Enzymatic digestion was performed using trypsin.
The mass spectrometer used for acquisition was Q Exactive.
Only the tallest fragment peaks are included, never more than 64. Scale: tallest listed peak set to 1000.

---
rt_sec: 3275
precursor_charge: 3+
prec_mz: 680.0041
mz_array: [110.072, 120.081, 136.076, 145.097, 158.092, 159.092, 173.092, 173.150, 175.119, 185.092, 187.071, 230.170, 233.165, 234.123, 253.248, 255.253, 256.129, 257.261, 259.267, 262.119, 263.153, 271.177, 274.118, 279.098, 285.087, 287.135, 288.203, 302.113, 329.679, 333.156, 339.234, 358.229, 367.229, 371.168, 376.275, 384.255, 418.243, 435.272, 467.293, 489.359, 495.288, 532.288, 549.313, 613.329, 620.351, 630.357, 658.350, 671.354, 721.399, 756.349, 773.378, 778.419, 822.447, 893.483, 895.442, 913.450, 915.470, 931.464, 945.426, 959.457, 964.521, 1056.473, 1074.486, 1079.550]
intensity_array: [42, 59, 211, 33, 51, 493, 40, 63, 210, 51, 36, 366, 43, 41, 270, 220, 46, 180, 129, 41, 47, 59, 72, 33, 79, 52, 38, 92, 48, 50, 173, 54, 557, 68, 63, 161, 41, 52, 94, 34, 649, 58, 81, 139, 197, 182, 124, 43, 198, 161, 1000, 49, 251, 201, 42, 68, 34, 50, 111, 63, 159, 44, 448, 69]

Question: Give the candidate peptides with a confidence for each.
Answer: (+229.16)-HQYDWDAATTANFLR
ID confidence: very high

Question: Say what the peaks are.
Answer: b4 = 773.378, b2 = 495.288, b1 = 367.229, immonium W = 159.092, b6 = 1074.486, cleaved tag = 230.170, y7 = 822.447, immonium Y = 136.076, y1 = 175.119, y8 = 893.483, y6 = 721.399, y5 = 620.351, a3 = 630.357, a1 = 339.234, b4-NH3 = 756.349, y9 = 964.521, b3 = 658.350, a2 = 467.293, internal-DW = 302.113, y4 = 549.313, internal-DW-CO = 274.118, y10 = 1079.550, b5 = 959.457, y2-NH3 = 271.177, immonium F = 120.081, y4-NH3 = 532.288, y3 = 435.272, internal-TAN = 287.135, y1-NH3 = 158.092, internal-ANF = 333.156, a5 = 931.464, b3^2 = 329.679, b6-H2O = 1056.473, immonium H = 110.072, y3-NH3 = 418.243, internal-NF = 262.119, internal-NF-CO = 234.123, internal-AT = 173.092, y2 = 288.203, internal-DA = 187.071, internal-AT-CO = 145.097, internal-YD = 279.098

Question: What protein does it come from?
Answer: Xylose isomerase (KIW84_040385, A0A9D4XA28, Pisum sativum), residues 284 to 298.